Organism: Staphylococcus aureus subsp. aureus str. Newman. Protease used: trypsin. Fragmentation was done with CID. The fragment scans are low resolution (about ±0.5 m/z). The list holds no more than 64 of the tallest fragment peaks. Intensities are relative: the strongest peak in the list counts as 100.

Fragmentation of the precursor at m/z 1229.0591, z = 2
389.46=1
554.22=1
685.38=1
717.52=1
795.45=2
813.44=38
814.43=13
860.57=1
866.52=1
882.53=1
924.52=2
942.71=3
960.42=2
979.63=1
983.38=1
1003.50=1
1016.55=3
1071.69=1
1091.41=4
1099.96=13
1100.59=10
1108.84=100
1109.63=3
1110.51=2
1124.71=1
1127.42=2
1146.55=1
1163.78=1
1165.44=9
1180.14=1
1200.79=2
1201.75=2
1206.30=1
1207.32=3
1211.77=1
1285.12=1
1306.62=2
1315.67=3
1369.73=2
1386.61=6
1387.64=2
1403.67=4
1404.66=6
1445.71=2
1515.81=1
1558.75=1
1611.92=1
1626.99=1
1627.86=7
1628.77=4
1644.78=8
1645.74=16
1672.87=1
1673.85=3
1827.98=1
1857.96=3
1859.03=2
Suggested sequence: GAIPNFGQNNEDEEEPPTEEIK [almost certain]
Modified residues: none
Formula: C104H157N27O42
Calculated monoisotopic mass: 2456.0979 Da
Precursor mass error: +2.3 ppm
Bonds covered: 7 of 21
Protein: ATP-dependent protease ATPase subunit HslU (hslU, A6QGF4)
Position in protein: 160-181
Neutral mass: 2456.104 Da
Stretches of unproven order: G1-A2, P4-F6, G7-E11, D12-E13, P16-K22
Fragment annotation: y7 = 813.44 | y7 M+1 = 814.43 | y8-H2O = 924.52 | y8 = 942.71 | y19-H2O(2+) or y19-NH3(2+) = 1099.96 | y19(2+) = 1108.84 | y20(2+) = 1165.44 | y11 = 1315.67 | b13-NH3 = 1369.73 | b13 = 1386.61 | b13 M+1 = 1387.64 | b15-NH3 = 1627.86 | b15-NH3 M+1 = 1628.77 | b15 = 1644.78 | y16 = 1857.96 | y16 M+1 = 1859.03